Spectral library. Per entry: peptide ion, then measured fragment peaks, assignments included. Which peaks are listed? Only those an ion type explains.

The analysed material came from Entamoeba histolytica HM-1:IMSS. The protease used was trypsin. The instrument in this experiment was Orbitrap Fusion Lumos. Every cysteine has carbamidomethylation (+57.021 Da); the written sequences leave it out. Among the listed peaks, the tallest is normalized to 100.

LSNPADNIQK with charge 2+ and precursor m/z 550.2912
129.102 40 y(1)-H2O
130.086 18 y(1)-NH3
147.113 33 y(1)
173.128 22 a(2)
183.113 6 b(2)-H2O
201.124 23 b(2)
202.082 6 SN internal
212.103 5 NP internal
258.145 12 y(2)-NH3
275.172 10 y(2)
297.155 10 b(3)-H2O
315.167 6 b(3)
388.256 5 y(3)
393.211 44 y(7)²⁺
398.168 17 NPAD internal
483.258 8 b(5)
502.296 13 y(4)
511.251 20 PADNI internal
617.327 17 y(5)
639.308 6 PADNIQ internal
688.362 19 y(6)
768.391 6 y(7)-NH3
785.415 100 y(7)
899.459 21 y(8)
986.488 20 y(9)
Assignment confidence: very strong

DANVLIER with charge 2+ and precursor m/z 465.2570
102.055 3 imm E
158.092 3 y(1)-NH3
159.076 63 a(2)
175.119 29 y(1)
186.087 6 AN internal
186.124 19 NV-CO internal
187.071 35 b(2)
199.180 4 LI-CO internal
214.118 7 NV internal
227.175 2 LI internal
243.134 2 IE internal
273.119 3 a(3)
283.104 5 b(3)-H2O
287.135 6 y(2)-NH3
301.114 32 b(3)
304.161 16 y(2)
327.203 3 NVL internal
372.187 6 a(4)
400.182 7 b(4)
400.219 3 y(3)-NH3
417.245 48 y(3)
513.304 3 y(4)-NH3
530.329 100 y(4)
629.397 34 y(5)
726.413 13 y(6)-NH3
743.439 37 y(6)
Assignment confidence: very strong

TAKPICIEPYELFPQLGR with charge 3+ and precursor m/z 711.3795
175.119 7 y(1)
232.141 5 y(2)
285.672 18 y(5)²⁺
336.181 7 b(6)²⁺
371.174 9 PIC internal
390.166 21 EPY internal
403.164 6 CIE internal
484.259 6 PICI internal
503.252 6 IEPY internal
553.309 5 y(5)-NH3
570.336 100 y(5)
613.300 10 PICIE internal
671.355 15 b(6)
717.404 42 y(6)
784.439 9 b(7)
830.488 31 y(7)
913.481 23 b(8)
959.531 25 y(8)
1122.593 12 y(9)
1219.647 35 y(10)
1302.640 10 b(11)
Assignment confidence: very strong

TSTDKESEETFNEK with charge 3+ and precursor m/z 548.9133
161.092 100 a(2)
171.076 12 b(2)-H2O
189.087 50 b(2)
258.145 18 y(2)-H2O
276.156 19 y(2)
373.172 26 y(3)-NH3
390.199 36 y(3)
537.269 45 y(4)
543.239 13 p-NH3³⁺
620.788 35 y(10)²⁺
638.313 48 y(5)
719.821 19 y(12)-H2O²⁺
728.827 25 y(12)²⁺
749.335 16 b(7)
767.357 41 y(6)
772.338 20 y(13)²⁺
772.843 35 y(13)²⁺+i
896.397 17 y(7)
983.427 56 y(8)
1094.463 26 y(9)-H2O
1112.476 34 y(9)
1240.574 12 y(10)
Assignment confidence: very strong